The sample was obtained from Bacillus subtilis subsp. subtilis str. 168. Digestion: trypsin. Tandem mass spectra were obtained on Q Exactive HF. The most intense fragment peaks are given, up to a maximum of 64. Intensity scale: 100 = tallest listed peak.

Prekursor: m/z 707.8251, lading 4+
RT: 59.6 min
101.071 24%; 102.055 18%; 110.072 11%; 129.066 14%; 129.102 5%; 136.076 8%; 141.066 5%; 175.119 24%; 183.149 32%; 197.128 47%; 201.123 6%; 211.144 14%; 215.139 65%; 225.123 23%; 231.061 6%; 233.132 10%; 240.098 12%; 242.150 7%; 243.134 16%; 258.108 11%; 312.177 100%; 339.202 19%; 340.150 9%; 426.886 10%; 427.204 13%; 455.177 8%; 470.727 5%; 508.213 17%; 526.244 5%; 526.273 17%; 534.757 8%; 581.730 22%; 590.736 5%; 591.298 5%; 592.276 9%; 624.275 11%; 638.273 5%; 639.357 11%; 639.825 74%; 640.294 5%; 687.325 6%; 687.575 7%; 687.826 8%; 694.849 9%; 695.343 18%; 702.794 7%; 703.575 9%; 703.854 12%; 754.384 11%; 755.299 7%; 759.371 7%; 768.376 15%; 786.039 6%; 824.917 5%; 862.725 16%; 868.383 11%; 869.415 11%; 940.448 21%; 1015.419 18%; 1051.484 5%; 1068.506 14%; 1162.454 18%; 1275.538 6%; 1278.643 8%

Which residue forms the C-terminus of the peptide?
R, arginine.

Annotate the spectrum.
175.119 (y1) | 312.177 (y2) | 427.204 (y3) | 526.273 (y4) | 639.357 (y5) | 754.384 (y6) | 869.415 (y7) | 940.448 (y8) | 470.727 (y8++) | 1068.506 (y9) | 534.757 (y9++) | 591.298 (y10++) | 1278.643 (y11) | 639.825 (y11++) | 426.886 (y11+++) | 703.854 (y12++) | 768.376 (y13++) | 824.917 (y14++) | 786.039 (y19+++) | 862.725 (y21+++) | 243.134 (b2) | 590.736 (b9++) | 1051.484 (y9-NH3) | 526.244 (y9-NH3++) | 694.849 (y12-H2O++) | 695.343 (y12-NH3++) | 759.371 (y13-H2O++) | 225.123 (b2-H2O) | 340.150 (b3-H2O) | 455.177 (b4-H2O) | 755.299 (b6-H2O) | 868.383 (b7-H2O) | 1015.419 (b8-H2O) | 508.213 (b8-H2O++) | 1162.454 (b9-H2O) | 581.730 (b9-H2O++) | 1275.538 (b10-H2O) | 638.273 (b10-H2O++) | 702.794 (b11-H2O++) | 102.055 (a1) | 215.139 (a2) | 703.575 (parent-NH3++++) | 183.149 (PL-CO internal) | 211.144 (PL internal) | 231.061 (DD internal) | 240.098 (EQ-H2O internal) | 242.150 (LQ internal) | 258.108 (EQ internal) | 339.202 (QPL internal) | 640.294 (PLQADD internal) | 101.071 (imm Q) | 110.072 (imm H) | 136.076 (imm Y)

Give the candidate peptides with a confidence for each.
* ELDDYHLM(ox)M(ox)IEQPLQADDIVDHR, 99%